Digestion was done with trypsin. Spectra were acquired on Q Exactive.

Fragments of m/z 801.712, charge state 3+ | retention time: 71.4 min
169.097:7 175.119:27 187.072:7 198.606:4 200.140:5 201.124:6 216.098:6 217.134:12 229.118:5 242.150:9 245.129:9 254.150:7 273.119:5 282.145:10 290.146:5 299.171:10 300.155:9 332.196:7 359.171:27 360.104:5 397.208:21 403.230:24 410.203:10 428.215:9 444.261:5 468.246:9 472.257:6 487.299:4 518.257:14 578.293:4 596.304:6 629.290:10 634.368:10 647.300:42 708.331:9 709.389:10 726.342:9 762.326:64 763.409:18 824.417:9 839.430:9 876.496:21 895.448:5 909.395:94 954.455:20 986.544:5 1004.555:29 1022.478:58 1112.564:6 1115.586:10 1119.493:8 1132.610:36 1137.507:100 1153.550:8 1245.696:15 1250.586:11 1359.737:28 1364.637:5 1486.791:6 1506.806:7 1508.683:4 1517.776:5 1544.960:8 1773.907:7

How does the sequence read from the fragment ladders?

In neutral form, the 3+ precursor at m/z 801.712 has a mass of 2402.114 Da.

y series, reading in from the C-terminus, initial value water plus a proton (19.018):
y1 175.119: +156.101 = R
y2 290.146: +115.027 = D
y3 403.230: +113.084 = L/I
y4 518.257: +115.027 = D
y5 647.300: +129.043 = E
y6 762.326: +115.026 = D
y7 909.395: +147.069 = F
y8 1022.478: +113.083 = L/I
y9 1137.507: +115.029 = D
y10 1250.586: +113.079 = L/I
y11 1364.637: +114.051 = N
y13 1508.683: +144.046 = a gap, perhaps G + S
Interval from the last y ion to the full peptide (MH+): 894.44 = residues left unassigned

b series, N-terminal residue first, counted from a proton (1.007):
b? 187.072: +186.065 = a gap, perhaps W, or A + D, or E + G
b? 300.155: +113.083 = L/I
b? 428.215: +128.060 = Q
b? 596.304: +168.089 = a gap, perhaps A + P
b? 709.389: +113.085 = L/I
b? 824.417: +115.028 = D
b? 895.448: +71.031 = A
b? 1153.550: +258.102 = a gap consistent with E + E

From these steps alone: <gap 186.065>LQ<gap 168.089>LDA<gap 144.046>NLDLFDEDLDR. I and L are not distinguished.

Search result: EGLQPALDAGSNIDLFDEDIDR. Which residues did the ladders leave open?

- EG: calculated 186.064, observed 186.065
- PA: calculated 168.090, observed 168.089
- GS: calculated 144.053, observed 144.046
The whole peptide comes to 2402.124 Da, against 2402.114 measured.

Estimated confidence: 0.99
Fragment matches:
- int. PA, 169.097
- y1, 175.119
- b2, 187.072
- int. LD-CO, 201.124
- int. AGS, 216.098
- int. LD, 229.118
- int. LQ, 242.150
- y2-NH3, 273.119
- b3-H2O, 282.145
- y2, 290.146
- int. GLQ, 299.171
- b3, 300.155
- int. DED, 360.104
- int. PALD, 397.208
- y3, 403.230
- b4-H2O, 410.203
- b4, 428.215
- int. PALDA, 468.246
- y4, 518.257
- b6-H2O, 578.293
- b6, 596.304
- y5-H2O, 629.290
- y5, 647.300
- b7, 709.389
- y12++, 726.342
- y6, 762.326
- b8, 824.417
- b9, 895.448
- y7, 909.395
- y8, 1022.478
- y9-H2O, 1119.493
- y9, 1137.507
- b12, 1153.550
- y10, 1250.586
- y11, 1364.637
- y13, 1508.683